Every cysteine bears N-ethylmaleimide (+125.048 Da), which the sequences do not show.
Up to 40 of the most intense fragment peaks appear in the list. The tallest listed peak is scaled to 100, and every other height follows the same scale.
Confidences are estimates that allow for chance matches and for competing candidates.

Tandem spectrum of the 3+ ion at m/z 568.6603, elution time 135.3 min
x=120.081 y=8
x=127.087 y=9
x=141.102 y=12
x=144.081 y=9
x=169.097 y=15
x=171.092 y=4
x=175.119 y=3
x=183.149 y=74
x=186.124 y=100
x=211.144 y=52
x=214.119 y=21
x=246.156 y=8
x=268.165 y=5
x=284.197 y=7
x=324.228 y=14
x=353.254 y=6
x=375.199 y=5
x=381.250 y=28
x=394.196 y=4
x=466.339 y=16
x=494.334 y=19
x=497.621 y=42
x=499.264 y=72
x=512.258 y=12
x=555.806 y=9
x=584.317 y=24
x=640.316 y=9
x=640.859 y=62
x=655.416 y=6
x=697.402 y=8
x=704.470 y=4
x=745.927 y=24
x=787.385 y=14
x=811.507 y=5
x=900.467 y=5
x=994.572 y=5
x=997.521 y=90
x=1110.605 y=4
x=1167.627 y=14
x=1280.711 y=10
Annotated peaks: 186.124 = a2+, 997.521 = y8+, 183.149 = PI-CO internal, 499.264 = y8++, 640.859 = y11++, 211.144 = PI internal, 497.621 = y13+++, 381.250 = PILG internal, 584.317 = y10++, 745.927 = y13++, 214.119 = b2+, 494.334 = PILGL internal, 787.385 = y6+, 1167.627 = y10+, 324.228 = PIL internal, 512.258 = y4+, 1280.711 = y11+, 555.806 = y9++, 640.316 = y5+, 120.081 = imm F, 246.156 = y2+, 697.402 = y12++, 284.197 = ILG internal, 900.467 = y7+, 268.165 = GLP internal, 375.199 = y3+, 394.196 = y6++, 1110.605 = y9+, 175.119 = y1+
Call: NVPILGLPLFQHEAR (confidence 99%)
Elemental formula: C79H126N22O20
Intensity explained: 89%
Bond coverage: 13 of 14
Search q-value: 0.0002
Precursor neutral mass: 1702.959 Da
Residues the ladder does not order: N1-V2

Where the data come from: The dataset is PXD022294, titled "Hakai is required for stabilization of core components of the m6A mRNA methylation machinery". Taxonomy: Drosophila melanogaster. Enzyme: trypsin. Acquisition: HCD on Q Exactive Plus.